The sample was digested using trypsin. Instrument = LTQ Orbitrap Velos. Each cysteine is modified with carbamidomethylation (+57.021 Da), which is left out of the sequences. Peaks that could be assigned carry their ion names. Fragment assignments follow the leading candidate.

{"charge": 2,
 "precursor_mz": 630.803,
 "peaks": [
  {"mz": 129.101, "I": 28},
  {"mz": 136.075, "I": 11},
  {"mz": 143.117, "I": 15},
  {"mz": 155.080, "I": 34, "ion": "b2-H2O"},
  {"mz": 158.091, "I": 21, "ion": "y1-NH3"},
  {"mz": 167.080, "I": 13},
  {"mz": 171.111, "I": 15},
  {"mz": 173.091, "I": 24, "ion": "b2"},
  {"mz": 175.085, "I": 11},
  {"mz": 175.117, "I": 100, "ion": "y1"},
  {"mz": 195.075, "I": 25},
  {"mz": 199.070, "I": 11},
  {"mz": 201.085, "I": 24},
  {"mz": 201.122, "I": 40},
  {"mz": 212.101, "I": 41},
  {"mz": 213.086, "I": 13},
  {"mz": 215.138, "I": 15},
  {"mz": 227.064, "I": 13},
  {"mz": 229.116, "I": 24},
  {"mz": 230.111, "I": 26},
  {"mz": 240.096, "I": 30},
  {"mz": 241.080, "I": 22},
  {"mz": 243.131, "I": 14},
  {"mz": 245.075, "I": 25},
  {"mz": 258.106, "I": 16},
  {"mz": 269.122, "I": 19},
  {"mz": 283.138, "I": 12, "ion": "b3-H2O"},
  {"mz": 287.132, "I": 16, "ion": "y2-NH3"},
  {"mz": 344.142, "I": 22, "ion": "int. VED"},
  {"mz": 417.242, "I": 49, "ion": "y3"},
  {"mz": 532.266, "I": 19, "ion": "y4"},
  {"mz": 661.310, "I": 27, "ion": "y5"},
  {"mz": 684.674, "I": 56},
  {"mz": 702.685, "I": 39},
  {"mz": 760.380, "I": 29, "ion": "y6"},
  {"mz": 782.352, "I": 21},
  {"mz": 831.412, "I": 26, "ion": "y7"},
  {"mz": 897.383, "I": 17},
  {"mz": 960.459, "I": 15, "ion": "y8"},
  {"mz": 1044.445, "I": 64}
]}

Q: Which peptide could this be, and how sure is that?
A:
  ATQEAVEDLER: near certain, 99%

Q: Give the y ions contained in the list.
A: y1, y3, y4, y5, y6, y7 and y8.

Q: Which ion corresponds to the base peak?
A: The peak at m/z 175.117 is y1: the last residue (R), charge 1+.

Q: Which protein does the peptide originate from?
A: Myosin heavy chain 6/7 (MGAL_10B042719, A0A8B6H7X6), residues 2651 to 2661 (not unique: other genes encoding it, 2).

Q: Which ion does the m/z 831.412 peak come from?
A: m/z 831.412: y7, the last 7 residues (AVEDLER), charge 1+.